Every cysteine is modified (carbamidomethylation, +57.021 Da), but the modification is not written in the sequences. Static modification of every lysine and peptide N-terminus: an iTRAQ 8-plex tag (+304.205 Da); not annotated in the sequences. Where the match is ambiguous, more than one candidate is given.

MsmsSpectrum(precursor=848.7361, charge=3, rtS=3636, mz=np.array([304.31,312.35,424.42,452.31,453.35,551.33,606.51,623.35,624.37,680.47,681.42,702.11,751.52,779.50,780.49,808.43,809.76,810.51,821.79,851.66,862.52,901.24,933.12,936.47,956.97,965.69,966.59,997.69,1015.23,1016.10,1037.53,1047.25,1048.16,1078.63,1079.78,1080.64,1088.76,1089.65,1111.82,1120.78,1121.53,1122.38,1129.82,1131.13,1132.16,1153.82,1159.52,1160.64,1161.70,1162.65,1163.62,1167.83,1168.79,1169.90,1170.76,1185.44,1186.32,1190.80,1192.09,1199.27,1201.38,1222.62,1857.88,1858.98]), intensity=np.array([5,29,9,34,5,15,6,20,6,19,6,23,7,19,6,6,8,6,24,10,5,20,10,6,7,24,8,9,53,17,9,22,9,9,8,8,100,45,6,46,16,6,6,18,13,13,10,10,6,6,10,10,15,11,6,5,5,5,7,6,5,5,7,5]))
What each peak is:
ion	m/z
b16^2	1120.78
b1	452.31
y4^2	312.35
y11^2	702.11
y17^2	1047.25
y4	623.35
b3	680.47
b4	779.50
b2	551.33
y15^2	933.12
b12-18^2	851.66
y16^2	997.69
a1	424.42
y8-17	1037.53
y13^2	809.76
a4	751.52
y7-17	936.47
y4 13C	624.37
b4 13C	780.49
b3 13C	681.42
y6-17	808.43
b17^2	1185.44
b1 13C	453.35
y2	304.31
y10-17	1222.62
Sequence: FVEVM[+15.9949]SEYNATQSDYRER
Confidence: near certain
Modifications: oxidation on M5
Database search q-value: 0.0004
Neutral mass: 2543.186 Da
Order not fixed by the main ion series: S6-E7, Y8-D14, Y15-R16

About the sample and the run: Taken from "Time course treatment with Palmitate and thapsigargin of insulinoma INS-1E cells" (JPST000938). Species of origin: Rattus rattus. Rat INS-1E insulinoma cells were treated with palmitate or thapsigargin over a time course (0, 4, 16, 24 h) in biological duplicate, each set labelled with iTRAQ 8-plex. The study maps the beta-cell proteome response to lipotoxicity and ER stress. The protease here was trypsin. Run on LTQ Orbitrap Velos, fragmented with CID. Fragment m/z values are accurate only to about 0.5.